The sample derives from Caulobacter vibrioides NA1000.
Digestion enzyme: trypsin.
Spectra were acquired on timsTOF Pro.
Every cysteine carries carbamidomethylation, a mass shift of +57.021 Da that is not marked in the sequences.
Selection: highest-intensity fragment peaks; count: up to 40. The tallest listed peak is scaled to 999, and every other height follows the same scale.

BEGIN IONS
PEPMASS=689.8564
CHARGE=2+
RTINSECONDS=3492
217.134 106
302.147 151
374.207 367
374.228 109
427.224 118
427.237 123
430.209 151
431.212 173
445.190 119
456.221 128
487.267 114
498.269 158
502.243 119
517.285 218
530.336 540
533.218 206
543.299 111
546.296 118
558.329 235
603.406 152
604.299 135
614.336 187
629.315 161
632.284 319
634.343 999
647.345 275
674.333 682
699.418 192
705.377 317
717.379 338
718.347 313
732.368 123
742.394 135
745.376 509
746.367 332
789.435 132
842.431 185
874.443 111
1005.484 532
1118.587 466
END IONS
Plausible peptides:
  LMGVMAAAPYLLE (80%)
  anything else (20%)
Observed mass: 1377.698 Da
Matched peaks: 217.134 is a2; 374.207 is int(PYL); 374.228 is y3; 634.343 is y5; 674.333 is b7; 705.377 is y6; 717.379 is a8; 745.376 is b8; 842.431 is b9; 1005.484 is b10; 1118.587 is b11